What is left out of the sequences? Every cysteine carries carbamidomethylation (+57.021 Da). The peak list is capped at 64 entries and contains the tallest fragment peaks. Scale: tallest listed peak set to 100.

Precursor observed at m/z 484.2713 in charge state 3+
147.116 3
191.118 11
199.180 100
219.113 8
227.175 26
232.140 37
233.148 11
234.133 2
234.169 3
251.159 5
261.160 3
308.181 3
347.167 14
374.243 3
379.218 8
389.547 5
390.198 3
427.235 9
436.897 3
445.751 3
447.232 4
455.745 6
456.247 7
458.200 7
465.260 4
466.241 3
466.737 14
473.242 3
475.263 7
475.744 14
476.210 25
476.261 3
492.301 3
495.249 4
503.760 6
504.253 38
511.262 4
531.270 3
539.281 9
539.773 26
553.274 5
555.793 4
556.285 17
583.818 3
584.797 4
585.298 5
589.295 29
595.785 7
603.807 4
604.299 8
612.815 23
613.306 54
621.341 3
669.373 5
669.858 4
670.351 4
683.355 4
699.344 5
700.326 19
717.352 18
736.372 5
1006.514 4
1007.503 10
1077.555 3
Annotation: -
Candidate: no peptide assigned
Neutral mass: 1449.792 Da

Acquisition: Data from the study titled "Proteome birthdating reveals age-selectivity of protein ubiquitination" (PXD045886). Biological source: Homo sapiens. Digestion protease: trypsin. Recorded with HCD fragmentation (instrument: Orbitrap Fusion Lumos).